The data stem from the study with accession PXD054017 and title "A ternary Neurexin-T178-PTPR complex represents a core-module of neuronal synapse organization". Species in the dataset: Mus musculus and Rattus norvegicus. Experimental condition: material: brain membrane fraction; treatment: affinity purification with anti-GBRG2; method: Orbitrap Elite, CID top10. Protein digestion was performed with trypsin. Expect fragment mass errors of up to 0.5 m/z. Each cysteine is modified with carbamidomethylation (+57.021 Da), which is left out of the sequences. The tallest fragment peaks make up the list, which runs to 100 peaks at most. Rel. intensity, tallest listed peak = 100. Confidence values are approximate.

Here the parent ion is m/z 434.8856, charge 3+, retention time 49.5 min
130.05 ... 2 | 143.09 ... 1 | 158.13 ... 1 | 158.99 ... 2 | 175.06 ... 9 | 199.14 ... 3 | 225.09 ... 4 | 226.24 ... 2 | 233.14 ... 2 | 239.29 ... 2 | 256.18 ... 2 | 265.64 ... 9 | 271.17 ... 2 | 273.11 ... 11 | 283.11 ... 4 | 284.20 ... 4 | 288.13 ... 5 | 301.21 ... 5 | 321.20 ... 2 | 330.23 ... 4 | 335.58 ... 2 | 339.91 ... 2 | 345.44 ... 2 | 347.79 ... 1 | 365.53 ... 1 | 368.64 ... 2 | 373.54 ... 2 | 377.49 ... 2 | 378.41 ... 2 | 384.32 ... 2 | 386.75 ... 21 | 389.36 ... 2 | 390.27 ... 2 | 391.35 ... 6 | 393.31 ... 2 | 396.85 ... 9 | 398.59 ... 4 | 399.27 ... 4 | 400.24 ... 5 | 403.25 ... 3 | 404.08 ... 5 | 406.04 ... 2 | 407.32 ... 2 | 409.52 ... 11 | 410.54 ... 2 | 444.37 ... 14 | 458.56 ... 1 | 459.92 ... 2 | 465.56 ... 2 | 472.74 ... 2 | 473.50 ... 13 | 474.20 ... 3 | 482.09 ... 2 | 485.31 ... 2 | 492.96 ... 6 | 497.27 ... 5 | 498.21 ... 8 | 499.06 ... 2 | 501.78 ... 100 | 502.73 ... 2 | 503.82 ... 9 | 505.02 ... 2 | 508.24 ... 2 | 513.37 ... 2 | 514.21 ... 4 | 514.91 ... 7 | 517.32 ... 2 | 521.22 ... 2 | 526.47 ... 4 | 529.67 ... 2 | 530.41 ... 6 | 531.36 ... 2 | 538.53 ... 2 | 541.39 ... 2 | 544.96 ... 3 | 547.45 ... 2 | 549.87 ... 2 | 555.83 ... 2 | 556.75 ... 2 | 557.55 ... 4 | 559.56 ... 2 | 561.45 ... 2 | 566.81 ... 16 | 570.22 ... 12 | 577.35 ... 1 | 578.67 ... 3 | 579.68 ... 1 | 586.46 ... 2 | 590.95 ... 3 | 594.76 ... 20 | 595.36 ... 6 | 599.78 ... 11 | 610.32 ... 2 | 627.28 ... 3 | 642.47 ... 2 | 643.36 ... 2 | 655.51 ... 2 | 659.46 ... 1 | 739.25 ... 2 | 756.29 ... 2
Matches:
- NWDDIENKLR (99%)
PTMs: none; Molecular formula: C56H87N17O19; Monoisotopic mass: 1301.6364 Da; Mass error: -1.1 ppm; Matched intensity: 43%; Bonds covered: 6 of 9
Peak annotations: {"y8++": 501.78, "y6++": 386.75, "y9++": 594.76, "y7++ or b7++": 444.37, "a2": 273.11, "y9+++": 396.85, "y1": 175.06, "y4++": 265.64, "y4": 530.41, "y2": 288.13, "b2": 301.21, "y4 iso1": 531.36}